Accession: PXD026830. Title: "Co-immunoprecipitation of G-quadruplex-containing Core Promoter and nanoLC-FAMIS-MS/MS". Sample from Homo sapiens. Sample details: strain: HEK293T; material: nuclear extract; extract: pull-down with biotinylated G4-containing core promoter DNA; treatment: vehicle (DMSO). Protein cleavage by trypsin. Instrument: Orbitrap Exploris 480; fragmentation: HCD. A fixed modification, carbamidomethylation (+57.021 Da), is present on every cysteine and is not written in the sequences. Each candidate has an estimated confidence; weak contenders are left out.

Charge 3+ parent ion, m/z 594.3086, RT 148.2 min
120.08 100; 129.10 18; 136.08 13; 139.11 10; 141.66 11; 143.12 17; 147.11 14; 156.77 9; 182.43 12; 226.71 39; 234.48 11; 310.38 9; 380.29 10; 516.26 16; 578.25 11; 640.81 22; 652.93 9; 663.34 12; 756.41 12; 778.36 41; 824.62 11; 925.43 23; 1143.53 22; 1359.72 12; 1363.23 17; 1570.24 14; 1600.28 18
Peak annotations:
m/z 147.11: y1+ +K
m/z 516.26: b4+
m/z 663.34: b5+ +F
m/z 778.36: b6+ +D
m/z 925.43: b7+ +F
m/z 1143.53: b9+ +FA
m/z 640.81: b10++ +H
m/z 129.10: y1-H2O+
m/z 120.08: immonium F
Proposed peptide: RPFDFDFFAHLLQK, 0.90
PTMs: none; Elemental formula: C87H121N21O20; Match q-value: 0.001; Order taken from the database: R1-D4, F8-A9, L11-Q13